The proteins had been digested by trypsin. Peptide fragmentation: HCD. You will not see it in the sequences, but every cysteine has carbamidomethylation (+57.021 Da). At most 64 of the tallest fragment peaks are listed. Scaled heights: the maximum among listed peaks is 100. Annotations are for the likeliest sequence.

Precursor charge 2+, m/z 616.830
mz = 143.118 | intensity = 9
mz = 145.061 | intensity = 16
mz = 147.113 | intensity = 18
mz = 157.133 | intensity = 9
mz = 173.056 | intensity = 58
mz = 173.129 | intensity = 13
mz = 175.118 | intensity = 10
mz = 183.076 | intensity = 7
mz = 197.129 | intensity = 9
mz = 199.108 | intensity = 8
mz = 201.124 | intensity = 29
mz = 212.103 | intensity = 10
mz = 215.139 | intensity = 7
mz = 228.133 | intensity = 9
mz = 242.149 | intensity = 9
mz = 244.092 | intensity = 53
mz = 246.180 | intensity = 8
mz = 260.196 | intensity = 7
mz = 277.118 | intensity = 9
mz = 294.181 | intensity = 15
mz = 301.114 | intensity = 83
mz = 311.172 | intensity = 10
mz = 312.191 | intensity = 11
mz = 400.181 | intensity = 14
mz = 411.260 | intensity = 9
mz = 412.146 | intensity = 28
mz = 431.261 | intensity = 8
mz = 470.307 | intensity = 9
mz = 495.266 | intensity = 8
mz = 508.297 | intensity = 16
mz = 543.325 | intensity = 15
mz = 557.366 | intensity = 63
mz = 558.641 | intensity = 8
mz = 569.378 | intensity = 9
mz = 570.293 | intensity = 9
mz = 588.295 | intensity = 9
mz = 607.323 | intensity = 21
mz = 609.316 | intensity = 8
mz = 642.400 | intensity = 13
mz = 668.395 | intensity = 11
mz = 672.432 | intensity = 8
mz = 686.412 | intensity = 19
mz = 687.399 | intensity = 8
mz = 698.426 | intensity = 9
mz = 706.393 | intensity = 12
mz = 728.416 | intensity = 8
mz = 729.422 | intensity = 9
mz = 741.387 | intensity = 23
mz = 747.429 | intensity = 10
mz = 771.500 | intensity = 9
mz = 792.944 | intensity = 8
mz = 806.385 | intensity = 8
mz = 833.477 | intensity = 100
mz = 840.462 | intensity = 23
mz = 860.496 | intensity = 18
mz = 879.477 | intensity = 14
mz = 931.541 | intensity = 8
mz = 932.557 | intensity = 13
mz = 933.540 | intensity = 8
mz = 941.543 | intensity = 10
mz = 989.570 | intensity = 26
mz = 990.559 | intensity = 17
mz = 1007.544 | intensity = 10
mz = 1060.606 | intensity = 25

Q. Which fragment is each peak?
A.
147.113  y1
246.180  y2
557.366  y5
686.412  y6
833.477  y7
932.557  y8
989.570  y9
1060.606  y10
173.056  b1
244.092  b2
301.114  b3
400.181  b4
668.395  y6-H2O
145.061  a1
197.129  int. TI-H2O
199.108  int. PT
215.139  int. TI
228.133  int. AGV
277.118  int. FE
294.181  int. PTI-H2O
312.191  int. PTI
411.260  int. PTIV

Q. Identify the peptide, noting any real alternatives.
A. (+43.01)-Q(+0.98)AGVFEPTIVK
P(correct): 99%

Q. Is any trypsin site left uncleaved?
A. No missed cleavages.

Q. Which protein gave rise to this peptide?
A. T-complex protein 1 subunit alpha (TCP1, P17987), residues 500 to 510.

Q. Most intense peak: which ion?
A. The ion observed at m/z 833.477 is y7. It represents the last 7 residues (FEPTIVK), charge 1+.

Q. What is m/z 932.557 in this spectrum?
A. m/z 932.557, ion y8, the last 8 residues (VFEPTIVK), charge 1+.